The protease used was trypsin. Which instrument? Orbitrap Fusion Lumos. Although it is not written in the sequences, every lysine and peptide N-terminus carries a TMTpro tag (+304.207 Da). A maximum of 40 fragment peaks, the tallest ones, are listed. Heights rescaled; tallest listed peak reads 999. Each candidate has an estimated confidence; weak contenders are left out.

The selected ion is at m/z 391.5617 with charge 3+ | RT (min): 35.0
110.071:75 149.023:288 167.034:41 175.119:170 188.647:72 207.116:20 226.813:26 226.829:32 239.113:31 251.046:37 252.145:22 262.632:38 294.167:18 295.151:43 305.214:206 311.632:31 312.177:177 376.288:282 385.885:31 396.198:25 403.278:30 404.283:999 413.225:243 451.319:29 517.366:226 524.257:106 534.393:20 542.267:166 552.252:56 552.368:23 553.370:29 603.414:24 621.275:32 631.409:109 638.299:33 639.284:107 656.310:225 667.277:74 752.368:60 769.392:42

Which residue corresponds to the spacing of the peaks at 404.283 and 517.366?
For a gap of 113.083, the match is leucine or isoleucine (L/I), with residue mass 113.084.

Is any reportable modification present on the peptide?
Modifications to report: none.

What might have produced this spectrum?
VLNETHR 99%

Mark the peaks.
- y1 +R, 175.119
- y2 +H, 312.177
- y3 +T, 413.225
- y3++, 207.116
- y4 +E, 542.267
- y5 +N, 656.310
- y6 +L, 769.392
- b1 +V, 404.283
- b2 +L, 517.366
- b3 +N, 631.409
- y2-H2O, 294.167
- y2-NH3, 295.151
- y3-NH3, 396.198
- y4-H2O, 524.257
- y4-H2O++, 262.632
- y5-H2O, 638.299
- y5-NH3, 639.284
- y6-NH3, 752.368
- a1, 376.288
- a3, 603.414
- prec-NH3+++, 385.885
- int. TH, 239.113
- Imm-H, 110.071
- whole tag, 305.214